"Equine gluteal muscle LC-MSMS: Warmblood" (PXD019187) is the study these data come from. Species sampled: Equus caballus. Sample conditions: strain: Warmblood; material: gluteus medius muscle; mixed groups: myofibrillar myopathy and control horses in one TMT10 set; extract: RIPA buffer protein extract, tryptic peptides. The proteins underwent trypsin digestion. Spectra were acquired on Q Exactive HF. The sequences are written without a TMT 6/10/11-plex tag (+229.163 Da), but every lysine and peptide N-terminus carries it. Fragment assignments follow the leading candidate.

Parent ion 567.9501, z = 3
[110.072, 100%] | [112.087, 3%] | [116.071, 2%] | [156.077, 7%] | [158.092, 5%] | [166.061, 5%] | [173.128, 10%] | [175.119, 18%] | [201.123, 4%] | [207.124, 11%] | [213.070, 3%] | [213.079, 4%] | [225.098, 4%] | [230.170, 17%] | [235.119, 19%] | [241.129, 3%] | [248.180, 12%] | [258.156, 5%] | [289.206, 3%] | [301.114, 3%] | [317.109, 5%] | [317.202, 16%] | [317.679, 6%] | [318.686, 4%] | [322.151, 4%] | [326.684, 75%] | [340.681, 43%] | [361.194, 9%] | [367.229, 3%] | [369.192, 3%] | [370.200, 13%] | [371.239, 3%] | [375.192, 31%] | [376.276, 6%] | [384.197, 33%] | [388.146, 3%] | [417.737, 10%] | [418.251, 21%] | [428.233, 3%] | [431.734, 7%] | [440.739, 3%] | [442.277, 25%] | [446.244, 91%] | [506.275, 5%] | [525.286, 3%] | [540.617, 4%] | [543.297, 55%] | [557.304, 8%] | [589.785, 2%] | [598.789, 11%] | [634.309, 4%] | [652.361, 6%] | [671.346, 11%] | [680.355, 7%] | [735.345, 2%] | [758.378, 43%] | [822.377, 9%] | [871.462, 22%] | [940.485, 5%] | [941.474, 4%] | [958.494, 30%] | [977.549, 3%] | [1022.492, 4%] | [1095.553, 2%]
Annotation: 175.12: y1; 322.15: y2; 506.28: y4; 735.35: y6; 822.38: y7; 1022.49: y9; 317.20: b1; 446.24: b2; 543.30: b3; 680.36: b4; 340.68: b4²⁺; 384.20: b5²⁺; 440.74: b6²⁺; 598.79: b9²⁺; 634.31: b10²⁺; 158.09: y1-NH3; 258.16: y2-CH4SO; 371.24: y3-CH4SO; 442.28: y4-CH4SO; 557.30: y5-CH4SO; 671.35: y6-CH4SO; 758.38: y7-CH4SO; 871.46: y8-CH4SO; 958.49: y9-CH4SO; 1095.55: y10-CH4SO; 428.23: b2-H2O; 525.29: b3-H2O; 375.19: b5-H2O²⁺; 431.73: b6-H2O²⁺; 589.79: b9-H2O²⁺; 289.21: a1; 418.25: a2; 652.36: a4; 173.13: int SL-CO; 201.12: int SL; 207.12: int PH-CO; 225.10: int HS; 235.12: int PH; 301.11: int NDA; 317.11: int SND; 388.15: int SNDA; 110.07: Imm-H; 112.09: Imm-R-NH3; 230.17: cleaved tag
Proposed peptide: SEPHSLSNDALM[+15.9949]R (0.99)
Mods: oxidation on M12 | Precursor mass error: -4.1 ppm | Intensity explained: 80% | Bond coverage: 11 of 12 | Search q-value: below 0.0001 | Organism: Equus caballus | Residues whose order the peaks leave open: N8-D9